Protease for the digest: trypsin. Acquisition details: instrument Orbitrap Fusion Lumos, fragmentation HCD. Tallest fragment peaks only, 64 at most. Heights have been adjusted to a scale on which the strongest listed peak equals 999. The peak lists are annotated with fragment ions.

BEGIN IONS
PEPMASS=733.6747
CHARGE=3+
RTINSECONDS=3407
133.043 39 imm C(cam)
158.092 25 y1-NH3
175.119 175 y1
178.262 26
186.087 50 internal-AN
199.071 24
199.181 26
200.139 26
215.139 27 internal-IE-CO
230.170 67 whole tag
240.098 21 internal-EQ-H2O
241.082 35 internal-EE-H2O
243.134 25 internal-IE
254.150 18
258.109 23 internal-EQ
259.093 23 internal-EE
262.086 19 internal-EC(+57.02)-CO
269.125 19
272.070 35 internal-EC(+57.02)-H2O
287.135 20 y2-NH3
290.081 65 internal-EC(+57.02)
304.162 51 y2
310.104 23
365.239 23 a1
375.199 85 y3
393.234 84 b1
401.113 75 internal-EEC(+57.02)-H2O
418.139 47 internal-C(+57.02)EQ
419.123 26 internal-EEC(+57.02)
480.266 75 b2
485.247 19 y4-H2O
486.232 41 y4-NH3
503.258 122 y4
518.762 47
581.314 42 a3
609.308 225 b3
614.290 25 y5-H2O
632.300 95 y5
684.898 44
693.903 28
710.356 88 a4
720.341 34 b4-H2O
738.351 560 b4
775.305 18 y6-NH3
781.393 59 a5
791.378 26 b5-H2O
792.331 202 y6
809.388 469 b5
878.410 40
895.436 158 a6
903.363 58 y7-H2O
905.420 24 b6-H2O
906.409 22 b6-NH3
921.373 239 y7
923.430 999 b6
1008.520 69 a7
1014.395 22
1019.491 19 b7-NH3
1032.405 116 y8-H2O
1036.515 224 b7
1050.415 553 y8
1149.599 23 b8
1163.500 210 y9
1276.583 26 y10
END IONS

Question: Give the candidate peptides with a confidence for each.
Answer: (+229.16)-YSEEANLIEEC(+57.02)EQAER (prob. 99%)

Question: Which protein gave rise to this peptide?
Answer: ERO1-like protein alpha (Ero1a, A0A8C2LW91), residues 120 to 135.

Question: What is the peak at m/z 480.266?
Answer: For m/z 480.266, the assignment is b2: the first 2 residues (YS), charge 1+.

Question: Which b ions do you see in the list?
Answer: b1, b2, b3, b4, b5, b6, b7 and b8.